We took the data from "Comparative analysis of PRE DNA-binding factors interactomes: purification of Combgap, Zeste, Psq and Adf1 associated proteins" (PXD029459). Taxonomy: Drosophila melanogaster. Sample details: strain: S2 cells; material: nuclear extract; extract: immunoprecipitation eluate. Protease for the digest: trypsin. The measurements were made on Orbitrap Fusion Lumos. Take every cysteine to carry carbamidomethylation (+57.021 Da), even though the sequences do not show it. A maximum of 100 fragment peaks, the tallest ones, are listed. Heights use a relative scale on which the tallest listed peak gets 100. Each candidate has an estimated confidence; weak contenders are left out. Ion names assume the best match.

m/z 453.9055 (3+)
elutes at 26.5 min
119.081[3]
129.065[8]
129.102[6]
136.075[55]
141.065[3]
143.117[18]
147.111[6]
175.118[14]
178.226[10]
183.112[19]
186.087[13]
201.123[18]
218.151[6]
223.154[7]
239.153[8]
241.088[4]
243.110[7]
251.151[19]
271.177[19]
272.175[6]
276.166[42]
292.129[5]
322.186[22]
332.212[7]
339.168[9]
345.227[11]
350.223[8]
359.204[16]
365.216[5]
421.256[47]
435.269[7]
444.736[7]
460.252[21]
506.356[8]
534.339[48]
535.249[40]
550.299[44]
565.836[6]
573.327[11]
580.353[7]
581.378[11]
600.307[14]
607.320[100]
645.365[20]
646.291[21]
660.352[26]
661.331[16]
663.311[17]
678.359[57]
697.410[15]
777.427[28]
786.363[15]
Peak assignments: {"y1 +R": 175.118, "y2 +T": 276.166, "y5 +GSD": 535.249, "y6 +Q": 663.311, "b2 +HL": 251.151, "b3 +V": 350.223, "b4 +A": 421.256, "b5 +L": 534.339, "b6 +Y": 697.410, "y6-NH3": 646.291, "b3-H2O": 332.212, "a2": 223.154, "imm Y": 136.075}
Likeliest peptide: HLVALYQGSDTR (secure)
Mods: none; Elemental formula: C59H94N18O19; Monoisotopic mass: 1358.6943 Da; Precursor mass error: +0.3 ppm; Intensity explained: 35%; Cleavages seen: 8 of 11; Species: Drosophila melanogaster; Precursor neutral mass: 1358.695 Da
Likely co-fragmented peptide: GAGIGANFAK, charge 2, m/z 453.25; its peaks: b2 129.065, y1 147.111, b3 186.087, y2 218.151, y5 550.299, y6 607.320, y8 777.427